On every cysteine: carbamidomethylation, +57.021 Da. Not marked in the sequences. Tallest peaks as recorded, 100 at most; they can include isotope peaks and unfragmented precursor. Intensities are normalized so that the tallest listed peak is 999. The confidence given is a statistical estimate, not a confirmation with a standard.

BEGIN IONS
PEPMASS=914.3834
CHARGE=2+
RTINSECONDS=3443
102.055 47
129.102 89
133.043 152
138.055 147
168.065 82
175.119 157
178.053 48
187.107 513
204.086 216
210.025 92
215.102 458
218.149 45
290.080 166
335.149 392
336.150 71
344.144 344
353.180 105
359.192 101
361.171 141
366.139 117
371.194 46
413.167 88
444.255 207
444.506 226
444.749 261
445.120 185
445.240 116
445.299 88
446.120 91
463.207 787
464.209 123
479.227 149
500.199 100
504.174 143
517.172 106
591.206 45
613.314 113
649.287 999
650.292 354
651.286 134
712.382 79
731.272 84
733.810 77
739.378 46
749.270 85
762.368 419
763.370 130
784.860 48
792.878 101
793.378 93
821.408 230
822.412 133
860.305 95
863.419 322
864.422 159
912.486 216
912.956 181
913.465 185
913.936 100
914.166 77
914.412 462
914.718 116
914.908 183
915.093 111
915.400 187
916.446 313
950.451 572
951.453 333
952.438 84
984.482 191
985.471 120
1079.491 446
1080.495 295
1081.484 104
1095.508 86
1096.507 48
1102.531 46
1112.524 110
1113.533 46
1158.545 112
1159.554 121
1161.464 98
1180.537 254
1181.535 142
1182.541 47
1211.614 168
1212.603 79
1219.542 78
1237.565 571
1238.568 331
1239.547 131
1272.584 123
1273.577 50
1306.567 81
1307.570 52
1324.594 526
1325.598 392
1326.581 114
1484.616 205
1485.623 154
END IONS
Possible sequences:
1) DVECSGTESTLWQCR | 99%
Modified residues: only the fixed ones | Chemical formula: C73H114N22O29S2 | Calculated mass: 1826.7563 Da | Intensity explained: 58% | Source protein: Scavenger receptor cysteine-rich domain-containing protein DMBT1 (DMBT1, Q9UGM3) | Protein positions: 1952-1966 | Cleavage: one end was not made by the enzyme | Order not fixed by the main ion series: D1-V2
Fragment assignments: 649.287 = y4; 463.207 = y3; 950.451 = y7; 1237.565 = y10; 1324.594 = y11; 187.107 = a2; 215.102 = b2; 1079.491 = y8; 762.368 = y5; 335.149 = y2; 1325.598 = y11 M+1; 650.292 = y4 M+1; 344.144 = b3; 951.453 = y7 M+1; 1238.568 = y10 M+1; 863.419 = y6; 1080.495 = y8 M+1; 1180.537 = y9; 1484.616 = y12; 290.080 = internal EC; 864.422 = y6 M+1; 175.119 = y1; 1485.623 = y12 M+1; 133.043 = imm C(cam); 504.174 = b4; 1181.535 = y9 M+1; 763.370 = y5 M+1; 464.209 = y3 M+1; 1161.464 = b11-18; 860.305 = b8-18; 749.270 = b7; 731.272 = b7-18; 1306.567 = y11-18; 1219.542 = y10-18; 733.810 = y12-18^2; 336.150 = y2 M+1; 1307.570 = y11-18 M+1; 102.055 = imm E; 1182.541 = y9 M+2; 591.206 = b5

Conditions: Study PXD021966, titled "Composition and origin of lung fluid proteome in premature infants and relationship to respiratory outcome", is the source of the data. The sample is from Homo sapiens. Global proteomics of tracheal aspirate and plasma from intubated extremely premature infants with lung injury, to find the composition and origin of lung fluid proteins and candidate biomarkers of later respiratory outcome. This deposit contains tracheal aspirate and plasma runs from different infants. Protease for the digest: trypsin. Fragmentation: HCD; instrument: Q Exactive.